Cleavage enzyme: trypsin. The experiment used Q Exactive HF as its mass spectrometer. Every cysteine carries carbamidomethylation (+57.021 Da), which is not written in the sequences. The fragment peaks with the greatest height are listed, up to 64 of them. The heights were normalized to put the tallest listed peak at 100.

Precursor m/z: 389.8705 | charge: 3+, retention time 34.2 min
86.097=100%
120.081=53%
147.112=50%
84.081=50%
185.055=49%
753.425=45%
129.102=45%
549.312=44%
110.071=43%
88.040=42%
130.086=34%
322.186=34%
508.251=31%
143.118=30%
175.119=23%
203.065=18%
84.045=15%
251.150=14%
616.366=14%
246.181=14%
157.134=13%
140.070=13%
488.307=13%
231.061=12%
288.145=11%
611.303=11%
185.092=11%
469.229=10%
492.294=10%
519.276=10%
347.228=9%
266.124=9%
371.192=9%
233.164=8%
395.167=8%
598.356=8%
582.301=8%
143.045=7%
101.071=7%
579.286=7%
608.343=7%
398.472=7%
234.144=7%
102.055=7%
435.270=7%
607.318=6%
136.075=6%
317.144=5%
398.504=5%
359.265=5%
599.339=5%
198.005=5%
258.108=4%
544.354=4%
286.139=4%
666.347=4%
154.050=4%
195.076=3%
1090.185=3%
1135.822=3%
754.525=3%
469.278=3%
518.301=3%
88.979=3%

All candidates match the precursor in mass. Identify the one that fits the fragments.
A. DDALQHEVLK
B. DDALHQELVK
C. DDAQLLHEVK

Answer: B
Count of matched b and y ions: 6 for A, 8 for B and 4 for C.

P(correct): 99%
Fragment annotation:
m/z 147.112: y1
m/z 246.181: y2
m/z 359.265: y3
m/z 488.307: y4
m/z 616.366: y5
m/z 753.425: y6
m/z 469.278: y8 2+
m/z 231.061: b2
m/z 129.102: y1-H2O
m/z 130.086: y1-NH3
m/z 598.356: y5-H2O
m/z 599.339: y5-NH3
m/z 88.040: a1
m/z 203.065: a2
m/z 322.186: internal ALH
m/z 371.192: internal QEL
m/z 395.167: internal HQE
m/z 508.251: internal LHQE
m/z 84.045: imm. E-H2O
m/z 84.081: imm. K-NH3
m/z 86.097: imm. L/I
m/z 101.071: imm. Q
m/z 102.055: imm. E
m/z 110.071: imm. H